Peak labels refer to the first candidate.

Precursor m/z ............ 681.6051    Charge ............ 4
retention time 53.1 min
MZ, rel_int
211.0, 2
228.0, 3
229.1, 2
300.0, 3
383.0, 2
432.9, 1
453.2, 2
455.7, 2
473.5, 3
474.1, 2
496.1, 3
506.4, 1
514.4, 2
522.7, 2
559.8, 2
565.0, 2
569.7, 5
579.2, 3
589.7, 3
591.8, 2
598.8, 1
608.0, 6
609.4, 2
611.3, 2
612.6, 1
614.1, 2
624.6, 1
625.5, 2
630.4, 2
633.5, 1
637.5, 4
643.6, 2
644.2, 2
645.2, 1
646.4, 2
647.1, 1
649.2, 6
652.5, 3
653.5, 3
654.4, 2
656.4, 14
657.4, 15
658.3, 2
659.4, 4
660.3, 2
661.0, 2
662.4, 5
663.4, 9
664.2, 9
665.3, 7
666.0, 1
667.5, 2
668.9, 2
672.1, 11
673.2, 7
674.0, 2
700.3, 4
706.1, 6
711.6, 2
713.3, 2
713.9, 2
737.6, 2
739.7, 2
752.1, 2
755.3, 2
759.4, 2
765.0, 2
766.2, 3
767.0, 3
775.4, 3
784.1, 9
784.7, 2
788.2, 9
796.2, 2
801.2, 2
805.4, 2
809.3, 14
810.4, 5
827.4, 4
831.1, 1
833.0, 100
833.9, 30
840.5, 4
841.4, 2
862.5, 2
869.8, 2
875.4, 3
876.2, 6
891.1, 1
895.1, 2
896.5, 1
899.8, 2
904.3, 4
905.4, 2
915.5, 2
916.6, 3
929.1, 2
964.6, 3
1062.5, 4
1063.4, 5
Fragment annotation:
759.4: y7
656.4: y12^2
706.1: y13^2
784.1: y15^2
840.5: y16^2
964.6: y18^2
809.3: y22^3
833.0: y23^3
228.0: b2
657.4: b12^2
663.4: b6-H2O
664.2: b6-NH3
Hits:
  VQAERPDTM(ox)LGVVC(pam)GALHVADVSLR - confident
PTMs: oxidation on M9 and propionamide on C14
Calculated monoisotopic mass: 2722.3895 Da
Error: +0.7 ppm
Precursor neutral mass: 2722.391 Da
Residues the ladder does not order: V1-Q2, E4-D7, T8-M9, G11-V12, C14-H18, V19-R25

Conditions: The sample under study is from Mus musculus. The study asks how Xist RNA repeat regions recruit Polycomb complexes during the start of X-chromosome loss of activity, using Xist-inducible mutants in male mouse embryonic stem cells. ChIRP-MS captured the proteins bound to full-length Xist and to Xist lacking the B and C repeats after doxycycline induction at day 3 of differentiation, with uninduced full-length cells as the negative control. Only one run, the ΔB+C induced sample, is deposited here. Conditions of this sample: strain: male embryonic stem cells, Xist-TetOP; material: differentiating embryonic stem cells; treatment: doxycycline (Xist induction); dose: 1.5 µg/ml; time: day 3 of differentiation; medium: LIF withdrawal differentiation medium (DMEM, 10% FBS); extract: Xist ChIRP pull-down, SDS-PAGE separated. The sample was digested using trypsin. Acquisition instrument: LTQ Orbitrap Velos. MS2 resolution: low (0.5 m/z tolerance).